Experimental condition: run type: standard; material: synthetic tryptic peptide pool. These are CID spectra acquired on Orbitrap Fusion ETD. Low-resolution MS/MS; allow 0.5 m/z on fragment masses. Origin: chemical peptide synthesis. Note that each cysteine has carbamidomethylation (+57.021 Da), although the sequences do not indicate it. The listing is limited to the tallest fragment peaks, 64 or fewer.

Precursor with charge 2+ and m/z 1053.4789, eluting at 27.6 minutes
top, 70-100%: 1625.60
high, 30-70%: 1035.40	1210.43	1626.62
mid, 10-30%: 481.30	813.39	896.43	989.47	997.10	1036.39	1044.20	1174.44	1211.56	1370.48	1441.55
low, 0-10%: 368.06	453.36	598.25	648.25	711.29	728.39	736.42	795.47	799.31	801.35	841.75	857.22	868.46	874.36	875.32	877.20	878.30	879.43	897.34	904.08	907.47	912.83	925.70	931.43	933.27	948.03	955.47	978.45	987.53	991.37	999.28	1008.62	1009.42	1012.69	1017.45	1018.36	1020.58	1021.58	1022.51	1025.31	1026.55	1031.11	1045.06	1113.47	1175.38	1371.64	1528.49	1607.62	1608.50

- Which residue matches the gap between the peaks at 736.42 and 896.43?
  The gap comes to 160.01. The residue that fits is cysteine (C) with carbamidomethylation, residue mass 160.03.

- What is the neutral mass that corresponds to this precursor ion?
  In daltons, 2104.943, from (m/z − 1.00728) × 2.

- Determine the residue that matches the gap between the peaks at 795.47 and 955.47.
  The two peaks differ by 160.00; this matches cysteine (C) with carbamidomethylation, residue mass 160.03.

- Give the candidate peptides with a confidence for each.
  1. LPAAQPSACPGTCFSQEER | high

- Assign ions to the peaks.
  453.36 [a5], 481.30 [b5], 736.42 [b8], 795.47 [y6], 813.39 [y14++], 868.46 [y15-H2O++ or a9], 878.30 [b9-H2O], 879.43 [b9-NH3], 896.43 [b9], 897.34 [b9 isotope], 912.83 [y16++], 955.47 [y7], 997.10 [y18++], 1022.51 [a11], 1044.20 [prec-H2O++], 1113.47 [y9], 1210.43 [y10], 1211.56 [y10 isotope], 1370.48 [y11], 1371.64 [y11 isotope], 1441.55 [y12], 1607.62 [y14-H2O], 1625.60 [y14], 1626.62 [y14 isotope]